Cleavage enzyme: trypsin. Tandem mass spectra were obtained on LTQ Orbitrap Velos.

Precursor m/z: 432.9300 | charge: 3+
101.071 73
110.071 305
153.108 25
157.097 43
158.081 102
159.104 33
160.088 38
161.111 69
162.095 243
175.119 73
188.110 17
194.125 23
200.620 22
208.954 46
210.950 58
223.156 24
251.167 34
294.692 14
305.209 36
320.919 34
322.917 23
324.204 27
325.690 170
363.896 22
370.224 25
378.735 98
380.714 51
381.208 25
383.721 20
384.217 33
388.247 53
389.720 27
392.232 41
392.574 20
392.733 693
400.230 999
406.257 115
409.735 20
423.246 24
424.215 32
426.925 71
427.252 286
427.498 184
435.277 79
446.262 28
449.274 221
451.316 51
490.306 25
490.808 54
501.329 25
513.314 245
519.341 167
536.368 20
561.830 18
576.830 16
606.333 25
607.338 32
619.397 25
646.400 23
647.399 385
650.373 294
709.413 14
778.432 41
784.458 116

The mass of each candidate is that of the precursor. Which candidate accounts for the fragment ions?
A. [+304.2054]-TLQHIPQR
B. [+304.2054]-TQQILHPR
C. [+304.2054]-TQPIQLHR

A
Totals of matched b and y ions: 16 for A, 5 for B and 4 for C.

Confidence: 99%
Peak annotations: 175.119 [y1+] | 400.230 [y3+] | 200.620 [y3++] | 513.314 [y4+] | 650.373 [y5+] | 325.690 [y5++] | 778.432 [y6+] | 389.720 [y6++] | 446.262 [y7++] | 406.257 [b1+] | 519.341 [b2+] | 647.399 [b3+] | 784.458 [b4+] | 392.733 [b4++] | 449.274 [b5++] | 561.830 [b7++] | 381.208 [y6-NH3++] | 501.329 [b2-H2O+] | 384.217 [b4-NH3++] | 619.397 [a3+] | 426.925 [prec-H2O+++] | 427.252 [prec-NH3+++] | 101.071 [imm(Q)] | 110.071 [imm(H)]